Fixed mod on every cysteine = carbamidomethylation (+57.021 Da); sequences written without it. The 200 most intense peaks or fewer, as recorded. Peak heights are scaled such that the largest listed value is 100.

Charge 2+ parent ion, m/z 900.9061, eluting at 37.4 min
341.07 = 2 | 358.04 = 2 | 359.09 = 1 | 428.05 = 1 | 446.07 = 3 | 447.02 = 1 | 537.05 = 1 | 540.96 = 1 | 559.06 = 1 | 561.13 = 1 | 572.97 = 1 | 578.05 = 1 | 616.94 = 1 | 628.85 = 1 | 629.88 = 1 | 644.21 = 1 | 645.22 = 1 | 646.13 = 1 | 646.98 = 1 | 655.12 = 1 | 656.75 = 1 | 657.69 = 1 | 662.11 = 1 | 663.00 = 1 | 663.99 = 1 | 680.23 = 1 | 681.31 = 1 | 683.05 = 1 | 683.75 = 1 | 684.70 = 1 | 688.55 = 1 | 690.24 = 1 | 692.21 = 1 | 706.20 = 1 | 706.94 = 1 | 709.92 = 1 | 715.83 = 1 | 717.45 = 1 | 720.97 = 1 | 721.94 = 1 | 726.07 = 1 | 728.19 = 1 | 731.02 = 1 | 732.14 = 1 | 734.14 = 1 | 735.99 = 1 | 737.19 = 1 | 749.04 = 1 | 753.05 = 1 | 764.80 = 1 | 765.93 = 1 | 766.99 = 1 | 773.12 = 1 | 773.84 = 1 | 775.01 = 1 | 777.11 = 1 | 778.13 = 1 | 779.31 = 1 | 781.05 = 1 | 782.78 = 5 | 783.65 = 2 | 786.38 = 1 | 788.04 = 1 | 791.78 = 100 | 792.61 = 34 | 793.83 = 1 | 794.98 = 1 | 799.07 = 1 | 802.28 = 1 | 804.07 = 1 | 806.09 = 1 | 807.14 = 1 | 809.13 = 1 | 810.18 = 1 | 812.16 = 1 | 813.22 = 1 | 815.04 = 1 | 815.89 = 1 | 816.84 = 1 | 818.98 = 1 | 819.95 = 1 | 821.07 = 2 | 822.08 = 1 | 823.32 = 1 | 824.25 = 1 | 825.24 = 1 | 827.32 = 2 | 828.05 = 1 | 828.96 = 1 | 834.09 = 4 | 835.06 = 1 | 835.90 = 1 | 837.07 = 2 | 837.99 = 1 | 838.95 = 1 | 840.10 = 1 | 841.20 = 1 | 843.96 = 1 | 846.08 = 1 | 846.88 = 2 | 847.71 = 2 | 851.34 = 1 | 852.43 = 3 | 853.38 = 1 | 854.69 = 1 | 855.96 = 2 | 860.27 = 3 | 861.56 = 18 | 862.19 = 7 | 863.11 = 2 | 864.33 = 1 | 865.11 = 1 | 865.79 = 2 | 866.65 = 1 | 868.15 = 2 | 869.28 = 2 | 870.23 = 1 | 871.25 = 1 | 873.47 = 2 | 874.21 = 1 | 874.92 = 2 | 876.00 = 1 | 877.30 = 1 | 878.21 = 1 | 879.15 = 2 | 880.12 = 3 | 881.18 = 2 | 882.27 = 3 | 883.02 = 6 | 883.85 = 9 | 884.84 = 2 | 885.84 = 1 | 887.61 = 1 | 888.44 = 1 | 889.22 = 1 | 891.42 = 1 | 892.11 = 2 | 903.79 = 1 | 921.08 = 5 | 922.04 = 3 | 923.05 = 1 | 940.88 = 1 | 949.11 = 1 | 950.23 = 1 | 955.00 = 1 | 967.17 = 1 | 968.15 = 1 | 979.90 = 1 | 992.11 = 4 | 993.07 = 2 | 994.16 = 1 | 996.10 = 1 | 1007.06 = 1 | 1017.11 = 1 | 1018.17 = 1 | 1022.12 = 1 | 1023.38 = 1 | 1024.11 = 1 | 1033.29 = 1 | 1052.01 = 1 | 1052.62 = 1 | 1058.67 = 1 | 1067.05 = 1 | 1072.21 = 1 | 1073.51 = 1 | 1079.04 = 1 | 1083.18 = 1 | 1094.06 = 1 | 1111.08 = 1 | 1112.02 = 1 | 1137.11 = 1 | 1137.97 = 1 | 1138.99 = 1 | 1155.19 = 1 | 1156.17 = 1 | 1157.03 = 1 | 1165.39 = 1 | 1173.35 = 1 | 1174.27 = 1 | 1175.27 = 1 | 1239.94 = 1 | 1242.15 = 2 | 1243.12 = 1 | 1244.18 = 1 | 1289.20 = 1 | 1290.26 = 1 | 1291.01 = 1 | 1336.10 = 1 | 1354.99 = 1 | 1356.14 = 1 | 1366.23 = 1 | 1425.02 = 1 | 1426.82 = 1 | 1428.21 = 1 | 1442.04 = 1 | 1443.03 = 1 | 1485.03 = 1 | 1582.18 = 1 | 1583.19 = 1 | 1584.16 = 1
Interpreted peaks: y16++ 791.78; b9-H2O 862.19; y16-H2O++ 782.78; y9 921.08; y10 992.11; y8 834.09; y9 isotope 922.04; b9 880.12; y4 446.07; y10 isotope 993.07; y12 1242.15; b9-H2O isotope 863.11; y8 isotope 835.06; y12 isotope 1243.12; y4 isotope 447.02
Sequences that fit:
  FAPGGESYASGSEDGTIR [0.99]
PTMs: none; Mass error: +0.8 ppm; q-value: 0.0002; Measured neutral mass: 1799.798 Da

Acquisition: Protease used: trypsin. The peptide ions were fragmented by CID. Expect fragment mass errors of up to 0.5 m/z.